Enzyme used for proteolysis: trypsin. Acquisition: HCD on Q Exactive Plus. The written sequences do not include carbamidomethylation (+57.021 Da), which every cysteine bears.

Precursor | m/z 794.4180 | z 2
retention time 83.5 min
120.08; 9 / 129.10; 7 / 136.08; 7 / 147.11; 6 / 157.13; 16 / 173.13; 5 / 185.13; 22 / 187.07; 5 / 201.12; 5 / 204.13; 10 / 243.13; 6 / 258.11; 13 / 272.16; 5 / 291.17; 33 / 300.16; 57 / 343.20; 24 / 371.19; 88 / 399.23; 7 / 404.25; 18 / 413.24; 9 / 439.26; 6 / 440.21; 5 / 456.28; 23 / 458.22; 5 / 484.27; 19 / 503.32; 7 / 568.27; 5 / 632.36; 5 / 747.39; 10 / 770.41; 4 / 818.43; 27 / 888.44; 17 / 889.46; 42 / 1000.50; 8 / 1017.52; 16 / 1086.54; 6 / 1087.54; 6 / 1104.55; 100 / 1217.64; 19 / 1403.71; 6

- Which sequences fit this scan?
  LADAISQAADEVISGK (0.99)

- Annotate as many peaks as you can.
  y1-H2O 129.10, y1 147.11, a2 157.13, internal IS-CO 173.13, b2 185.13, internal AD 187.07, internal IS 201.12, y2 204.13, internal ADA 258.11, a3 272.16, y3 291.17, b3 300.16, a4 343.20, b4 371.19, y4 404.25, a5 456.28, b5 484.27, y5 503.32, y6 632.36, y7 747.39, b8 770.41, y8 818.43, y9 889.46, y10-NH3 1000.50, y10 1017.52, y11-H2O 1086.54, y11-H2O+i 1087.54, y11 1104.55, y12 1217.64, y14 1403.71

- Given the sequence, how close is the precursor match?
  A theoretical m/z of 794.4149 puts the error at +4.0 ppm.

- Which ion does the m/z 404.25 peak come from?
  For m/z 404.25, the assignment is y4: the last 4 residues (ISGK), charge 1+.